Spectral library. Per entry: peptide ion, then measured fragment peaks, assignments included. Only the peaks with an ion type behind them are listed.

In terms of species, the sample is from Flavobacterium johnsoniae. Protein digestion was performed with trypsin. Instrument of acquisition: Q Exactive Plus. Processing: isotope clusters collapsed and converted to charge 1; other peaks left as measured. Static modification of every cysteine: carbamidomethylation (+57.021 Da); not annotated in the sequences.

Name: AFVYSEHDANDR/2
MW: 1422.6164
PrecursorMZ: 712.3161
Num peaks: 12
120.081 43 imm F
136.076 14 imm Y
175.118 58 y1
191.118 36 a2
219.113 100 b2
318.181 59 b3
475.221 16 y4
553.726 53 y9++
603.256 43 y10++
727.308 40 y6
943.393 39 y8
1106.447 64 y9
Assignment confidence: almost certain

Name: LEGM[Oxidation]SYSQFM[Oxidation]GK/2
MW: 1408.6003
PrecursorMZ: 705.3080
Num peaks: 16
129.102 31 y1-H2O
136.076 15 imm Y
147.113 34 y1
204.135 52 y2
215.139 100 a2
243.134 54 b2
300.156 36 b3
351.170 22 y3
498.238 40 y4
626.295 14 y5
649.331 25 y6-CH4SO
713.327 83 y6
876.394 28 y7
963.433 87 y8
1103.491 74 y10-CH4SO
1167.472 27 y10
Assignment confidence: almost certain

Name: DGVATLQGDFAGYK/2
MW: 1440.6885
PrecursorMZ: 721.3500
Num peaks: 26
101.071 23 imm Q
120.081 92 imm F
129.066 12 int. AG
129.102 45 y1-H2O
130.086 13 y1-NH3
136.075 56 imm Y
145.061 11 a2
147.113 28 y1
244.129 30 a3
272.124 60 b3
315.165 15 a4
343.161 22 b4
367.196 14 y3
426.196 21 b5-H2O
438.231 12 y4
539.282 24 b6-H2O
577.271 10 y11-NH3++
585.301 15 y5
712.341 18 precursor-H2O++
757.356 73 y7
867.392 20 y8-H2O
868.369 65 y8-NH3
885.413 100 y8
998.489 83 y9
1099.528 79 y10
1170.561 36 y11
Assignment confidence: almost certain

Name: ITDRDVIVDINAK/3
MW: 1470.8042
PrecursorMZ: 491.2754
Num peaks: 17
129.102 55 y1-H2O
130.086 26 y1-NH3
147.112 46 y1
187.144 12 a2
197.129 8 b2-H2O
201.123 16 y2-NH3
218.150 19 y2
315.165 11 y3-NH3
332.193 28 y3
445.274 26 y4
560.300 43 y5
601.293 36 b5
659.369 61 y6
672.364 16 a6
700.360 100 b6
813.437 45 b7
1358.720 74 y12
Assignment confidence: almost certain

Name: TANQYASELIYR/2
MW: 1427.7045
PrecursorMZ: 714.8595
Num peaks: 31
101.071 5 imm Q
102.055 2 imm E
136.076 11 imm Y
145.097 24 a2
173.092 17 b2
175.119 11 y1
186.088 3 int. AN
215.139 4 int. EL-CO
243.109 26 int. NQ
243.132 2 int. EL
269.125 2 b3-H2O
287.135 5 b3
292.129 2 int. QY
314.147 3 int. ANQ
321.157 2 y2-NH3
338.182 14 y2
398.168 3 b4-NH3
406.171 4 int. NQY
415.197 8 b4
451.265 5 y3
477.208 2 int. ANQY
561.233 4 b5-NH3
562.788 5 y9-H2O++
564.350 13 y4
578.254 3 b5
693.395 10 y5
780.425 52 y6
851.460 100 y7
1014.523 100 y8
1142.581 24 y9
1256.627 14 y10
Assignment confidence: almost certain